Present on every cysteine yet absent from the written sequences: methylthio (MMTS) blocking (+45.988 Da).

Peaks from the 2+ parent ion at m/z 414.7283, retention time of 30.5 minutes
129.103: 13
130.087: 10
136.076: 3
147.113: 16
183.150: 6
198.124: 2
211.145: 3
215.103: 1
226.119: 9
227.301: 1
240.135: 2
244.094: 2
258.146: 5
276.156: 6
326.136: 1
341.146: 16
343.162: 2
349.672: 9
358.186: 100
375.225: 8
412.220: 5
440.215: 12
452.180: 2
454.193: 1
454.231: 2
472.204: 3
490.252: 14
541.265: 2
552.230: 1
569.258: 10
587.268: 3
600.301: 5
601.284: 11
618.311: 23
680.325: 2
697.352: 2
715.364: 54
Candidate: LPQDVEK 99%
Chemical formula: C36H61N9O13; Theoretical neutral mass: 827.4389 Da; Mass error: +3.8 ppm; Observed mass: 827.442 Da; Residues the ladder does not order: none
Annotated peaks: 129.103 [y1-H2O]; 130.087 [y1-NH3]; 147.113 [y1]; 183.150 [a2]; 198.124 [int. PQ-CO]; 211.145 [b2]; 215.103 [int. DV]; 226.119 [int. PQ]; 244.094 [int. QD]; 258.146 [y2-H2O]; 276.156 [y2]; 341.146 [int. PQD]; 343.162 [int. QDV]; 349.672 [y6-NH3^2+]; 358.186 [y6^2+]; 375.225 [y3]; 440.215 [int. PQDV]; 454.231 [b4]; 472.204 [int. QDVE]; 490.252 [y4]; 569.258 [int. PQDVE]; 600.301 [y5-H2O]; 601.284 [y5-NH3]; 618.311 [y5]; 697.352 [y6-H2O]; 715.364 [y6]

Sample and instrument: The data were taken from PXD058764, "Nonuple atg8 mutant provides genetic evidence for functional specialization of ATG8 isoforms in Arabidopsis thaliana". The material is from Arabidopsis thaliana. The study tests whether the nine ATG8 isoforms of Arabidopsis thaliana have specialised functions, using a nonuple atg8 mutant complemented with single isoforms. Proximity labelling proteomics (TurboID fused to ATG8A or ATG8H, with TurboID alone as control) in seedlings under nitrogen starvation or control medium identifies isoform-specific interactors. The sample: strain: Col-0; material: seedlings, 7-day-old; extract: streptavidin pull-down of biotinylated proteins, on-bead trypsin digest. The proteins were cleaved with trypsin. Acquired on Orbitrap Exploris 480 with HCD.